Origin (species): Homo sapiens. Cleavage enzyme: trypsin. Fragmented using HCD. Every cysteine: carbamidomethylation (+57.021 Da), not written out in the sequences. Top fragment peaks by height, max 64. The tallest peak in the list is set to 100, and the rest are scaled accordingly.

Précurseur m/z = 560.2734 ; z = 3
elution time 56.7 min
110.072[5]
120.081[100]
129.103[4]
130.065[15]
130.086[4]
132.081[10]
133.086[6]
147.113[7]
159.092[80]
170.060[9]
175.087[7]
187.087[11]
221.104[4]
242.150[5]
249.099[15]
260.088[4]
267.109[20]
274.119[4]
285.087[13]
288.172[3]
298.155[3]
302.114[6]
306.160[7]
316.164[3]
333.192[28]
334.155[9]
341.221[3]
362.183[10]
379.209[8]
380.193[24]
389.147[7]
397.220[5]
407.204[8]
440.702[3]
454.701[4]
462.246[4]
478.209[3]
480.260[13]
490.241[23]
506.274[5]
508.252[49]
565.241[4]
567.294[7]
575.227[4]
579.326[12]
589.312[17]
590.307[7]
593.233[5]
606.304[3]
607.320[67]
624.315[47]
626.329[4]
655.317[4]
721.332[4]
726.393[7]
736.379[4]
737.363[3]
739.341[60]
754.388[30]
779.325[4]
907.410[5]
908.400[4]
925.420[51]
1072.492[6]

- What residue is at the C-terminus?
  K, lysine.

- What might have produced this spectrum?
  EHLQVFWDGSFWK (confidence 99%)

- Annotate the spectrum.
  imm(H): 110.07
imm(F): 120.08
y1-H2O: 129.10
y1-NH3: 130.09
y1: 147.11
imm(W): 159.09
LQ internal: 242.15
b2-H2O: 249.10
DGS internal: 260.09
b2: 267.11
WD-CO internal: 274.12
WD internal: 302.11
FW-CO internal: 306.16
y2-NH3: 316.16
y2: 333.19
FW internal: 334.16
LQV internal: 341.22
b3-H2O: 362.18
HLQ internal: 379.21
b3: 380.19
y7-NH3 2+: 454.70
GSFW internal: 478.21
y3: 480.26
b4-H2O: 490.24
b4: 508.25
y4: 567.29
a5: 579.33
b5-H2O: 589.31
y5-H2O: 606.30
b5: 607.32
y5: 624.32
y6-H2O: 721.33
a6: 726.39
b6-H2O: 736.38
b6-NH3: 737.36
y6: 739.34
b6: 754.39
y7-H2O: 907.41
y7-NH3: 908.40
y7: 925.42
y8: 1072.49

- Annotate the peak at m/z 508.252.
  m/z 508.252 is identified as b4, representing the first 4 residues (EHLQ), charge 1+.